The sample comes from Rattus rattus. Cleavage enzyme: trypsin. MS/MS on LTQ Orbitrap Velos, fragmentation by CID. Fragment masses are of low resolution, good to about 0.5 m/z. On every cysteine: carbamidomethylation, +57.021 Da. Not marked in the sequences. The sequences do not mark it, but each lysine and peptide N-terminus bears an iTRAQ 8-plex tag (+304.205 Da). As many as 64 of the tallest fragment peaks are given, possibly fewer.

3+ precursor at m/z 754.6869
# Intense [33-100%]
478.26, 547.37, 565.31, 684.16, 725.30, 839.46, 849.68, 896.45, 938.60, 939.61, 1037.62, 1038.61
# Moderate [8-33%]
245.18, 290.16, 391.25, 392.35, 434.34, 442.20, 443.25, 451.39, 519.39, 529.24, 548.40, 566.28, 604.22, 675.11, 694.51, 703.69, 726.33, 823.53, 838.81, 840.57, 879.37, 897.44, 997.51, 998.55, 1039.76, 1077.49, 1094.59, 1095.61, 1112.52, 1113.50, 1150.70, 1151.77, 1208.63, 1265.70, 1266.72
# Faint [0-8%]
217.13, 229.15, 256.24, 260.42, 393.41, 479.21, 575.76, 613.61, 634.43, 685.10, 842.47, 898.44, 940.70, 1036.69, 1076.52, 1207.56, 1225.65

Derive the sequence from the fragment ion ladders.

The neutral mass calculated from the precursor m/z 754.6869 and charge 3+ is 2261.039 Da.

y series read C-terminus first; origin at water plus a proton (19.018):
y2 290.16: +271.14 = a mass that would fit D + R
y3 391.25: +101.09 = T
y4 478.26: +87.01 = S
y5 565.31: +87.05 = S
y6 725.30: +159.99 = C(+57.02)
y7 839.46: +114.16 = N
y8 896.45: +56.99 = G
y9 997.51: +101.06 = T
y10 1112.52: +115.01 = D
y11 1225.65: +113.13 = L/I
Last y ion to whole peptide (MH+): 1036.40 = a gap of unknown composition

b ladder, read from the N-terminal end, beginning with a proton (1.007):
b1 434.34: +433.33 = E with the terminal +304.21
b2 547.37: +113.03 = L/I
b3 694.51: +147.14 = F
b4 823.53: +129.02 = E
b5 938.60: +115.07 = D
b6 1037.62: +99.02 = V
b7 1150.70: +113.08 = L/I
b8 1265.70: +115.00 = D

What the steps support is ELFEDVLDTGNCSST[gap 271.14]; they leave the rest open. Each L may be isoleucine.

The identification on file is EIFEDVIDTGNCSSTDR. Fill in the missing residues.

- DR: calculated 271.128, observed 271.14
The whole peptide comes to 2261.042 Da, against 2261.039 measured.

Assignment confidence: almost certain
Labelled peaks:
290.16	y2
391.25	y3
478.26	y4
565.31	y5
725.30	y6
839.46	y7
896.45	y8
997.51	y9
1112.52	y10
1225.65	y11
613.61	y11²⁺
434.34	b1
547.37	b2
694.51	b3
823.53	b4
938.60	b5
1037.62	b6
1150.70	b7
1265.70	b8
684.16	b9²⁺
849.68	b12²⁺
879.37	y8-NH3
1207.56	y11-H2O
675.11	b9-H2O²⁺
703.69	b10-H2O²⁺
519.39	a2
479.21	y4 M+1
548.40	b2 M+1
566.28	y5 M+1
726.33	y6 M+1
840.57	y7 M+1
897.44	y8 M+1
939.61	b5 M+1
998.55	y9 M+1
1038.61	b6 M+1
1113.50	y10 M+1
1151.77	b7 M+1
1266.72	b8 M+1